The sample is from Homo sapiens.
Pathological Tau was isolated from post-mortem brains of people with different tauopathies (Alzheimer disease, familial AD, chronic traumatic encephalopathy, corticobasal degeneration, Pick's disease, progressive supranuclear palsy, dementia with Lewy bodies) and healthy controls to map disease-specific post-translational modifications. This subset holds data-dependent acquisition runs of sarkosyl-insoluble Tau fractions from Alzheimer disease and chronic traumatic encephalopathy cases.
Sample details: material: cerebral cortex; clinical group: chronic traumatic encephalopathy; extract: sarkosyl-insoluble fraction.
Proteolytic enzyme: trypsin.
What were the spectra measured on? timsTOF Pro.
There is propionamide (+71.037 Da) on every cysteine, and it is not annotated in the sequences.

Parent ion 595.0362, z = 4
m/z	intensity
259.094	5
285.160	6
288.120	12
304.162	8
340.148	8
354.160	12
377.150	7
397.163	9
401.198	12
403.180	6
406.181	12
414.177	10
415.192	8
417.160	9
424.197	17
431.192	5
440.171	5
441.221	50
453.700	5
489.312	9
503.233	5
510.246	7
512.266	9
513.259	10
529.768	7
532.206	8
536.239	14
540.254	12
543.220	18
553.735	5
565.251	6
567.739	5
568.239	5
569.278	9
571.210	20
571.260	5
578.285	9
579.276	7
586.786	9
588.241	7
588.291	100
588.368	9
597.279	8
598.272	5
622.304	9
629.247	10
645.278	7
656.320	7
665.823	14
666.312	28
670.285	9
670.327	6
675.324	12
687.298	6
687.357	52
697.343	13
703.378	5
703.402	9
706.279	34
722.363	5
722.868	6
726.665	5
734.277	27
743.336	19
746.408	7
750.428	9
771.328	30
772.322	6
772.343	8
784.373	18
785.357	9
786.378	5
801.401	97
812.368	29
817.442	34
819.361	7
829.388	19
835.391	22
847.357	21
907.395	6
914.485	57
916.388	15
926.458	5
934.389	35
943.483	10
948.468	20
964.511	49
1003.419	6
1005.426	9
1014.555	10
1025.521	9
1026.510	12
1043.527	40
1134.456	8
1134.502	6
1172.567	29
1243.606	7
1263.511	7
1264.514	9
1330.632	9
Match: TVMAHGCYLSAEELNVFHER, 0.99
PTMs: only the fixed ones | Formula: C103H157N29O32S2 | Precursor error: +7.0 ppm | Matched intensity: 52% | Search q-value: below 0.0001 | From protein: Guanine deaminase (GDA, Q9Y2T3) | Protein's organism: Homo sapiens | Measured neutral mass: 2376.116 Da
Fragment matches: 304.162 (y_2), 441.221 (y_3), 588.291 (y_4), 687.357 (y_5), 801.401 (y_6), 401.198 (y_6++), 914.485 (y_7), 1043.527 (y_8), 1172.567 (y_9), 586.786 (y_9++), 1243.606 (y_10), 622.304 (y_10++), 1330.632 (y_11), 665.823 (y_11++), 722.363 (y_12++), 540.254 (b_5), 597.279 (b_6), 771.328 (b_7), 934.389 (b_8), 1134.502 (b_10), 424.197 (y_3-NH3), 571.260 (y_4-NH3), 670.327 (y_5-NH3), 784.373 (y_6-NH3), 1025.521 (y_8-H2O), 1026.510 (y_8-NH3), 513.259 (y_8-H2O++), 579.276 (b_6-H2O), 916.388 (b_8-H2O), 512.266 (a_5), 743.336 (a_7), 259.094 (internal EE), 288.120 (internal SAE), 397.163 (internal MAHG), 414.177 (internal FHE), 417.160 (internal SAEE), 440.171 (internal AHGC), 722.868 (y_12++ iso1)
Apparently also in the isolation window: LLFNDVQTLK [z=2] - 588.368 (y_5), 703.402 (y_6), 817.442 (y_7), 964.511 (y_8)